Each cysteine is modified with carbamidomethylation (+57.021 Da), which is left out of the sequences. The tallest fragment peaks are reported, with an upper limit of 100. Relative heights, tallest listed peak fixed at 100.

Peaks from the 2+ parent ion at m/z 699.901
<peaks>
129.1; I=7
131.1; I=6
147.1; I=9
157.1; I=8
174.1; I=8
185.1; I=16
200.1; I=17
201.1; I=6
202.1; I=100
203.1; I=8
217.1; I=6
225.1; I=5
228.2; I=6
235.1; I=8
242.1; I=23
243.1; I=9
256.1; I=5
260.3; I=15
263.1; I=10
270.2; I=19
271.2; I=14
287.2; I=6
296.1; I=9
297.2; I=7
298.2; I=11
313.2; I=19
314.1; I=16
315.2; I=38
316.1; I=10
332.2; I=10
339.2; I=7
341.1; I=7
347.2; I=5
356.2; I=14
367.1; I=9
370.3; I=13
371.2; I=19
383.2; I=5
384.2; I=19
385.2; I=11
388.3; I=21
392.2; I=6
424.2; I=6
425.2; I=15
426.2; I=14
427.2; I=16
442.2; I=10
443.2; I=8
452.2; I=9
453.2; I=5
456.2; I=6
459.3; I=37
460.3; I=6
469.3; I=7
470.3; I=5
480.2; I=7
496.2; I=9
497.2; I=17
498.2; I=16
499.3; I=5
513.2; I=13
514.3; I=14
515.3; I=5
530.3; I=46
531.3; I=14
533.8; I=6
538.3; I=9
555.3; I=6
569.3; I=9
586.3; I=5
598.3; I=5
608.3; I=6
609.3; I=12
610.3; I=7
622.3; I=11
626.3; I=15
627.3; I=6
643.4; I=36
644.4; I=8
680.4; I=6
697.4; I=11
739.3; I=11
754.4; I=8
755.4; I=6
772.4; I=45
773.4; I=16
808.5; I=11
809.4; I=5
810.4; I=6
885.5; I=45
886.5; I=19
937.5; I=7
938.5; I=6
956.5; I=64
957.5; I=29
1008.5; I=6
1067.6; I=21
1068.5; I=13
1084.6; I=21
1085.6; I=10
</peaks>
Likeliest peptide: SNLQALEIAAQLK
How sure: 0.99
Matched intensity: 62% | Backbone bonds with an ion: 11 of 12 | Species: Trichodesmium erythraeum | Measured neutral mass: 1397.787 Da | Residues whose order the peaks leave open: S1-N2
Labelled peaks: 202.1 is b2, 956.5 is y9, 530.3 is y5, 772.4 is y7, 885.5 is y8, 315.2 is b3, 459.3 is y4, 643.4 is y6, 957.5 is y9 isotope, 242.1 is y2-H2O, 388.3 is y3, 1084.6 is y10, 1067.6 is y10-NH3, 886.5 is y8 isotope, 371.2 is y3-NH3, 497.2 is b5-NH3, 185.1 is b2-NH3, 773.4 is y7 isotope, 260.3 is y2, 425.2 is b4-H2O, 626.3 is y6-NH3, 514.3 is b5, 531.3 is y5 isotope, 370.3 is y3-H2O, 513.2 is y5-NH3, 1068.5 is y10-NH3 isotope, 609.3 is b6-H2O, 298.2 is b3-NH3, 739.3 is b7-NH3, 1085.6 is y10 isotope, 442.2 is y4-NH3, 147.1 is y1, 496.2 is b5-H2O, 754.4 is y7-H2O, 644.4 is y6 isotope, 174.1 is a2, 129.1 is y1-H2O, 627.3 is b6, 460.3 is y4 isotope, 287.2 is a3, 515.3 is b5 isotope

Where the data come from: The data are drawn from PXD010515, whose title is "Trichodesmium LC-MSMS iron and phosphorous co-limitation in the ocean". The sample comes from Trichodesmium erythraeum IMS101. Proteins extracted, embedded in polyacrylamide tube gel, reduced, alkylated, trypsin digested, peptides extracted; label-free LC-MS/MS on Orbitrap Fusion. Experimental condition: strain: IMS101. Protein digestion was performed with trypsin. Acquired on Orbitrap Fusion. The fragment scans are low resolution (about ±0.5 m/z).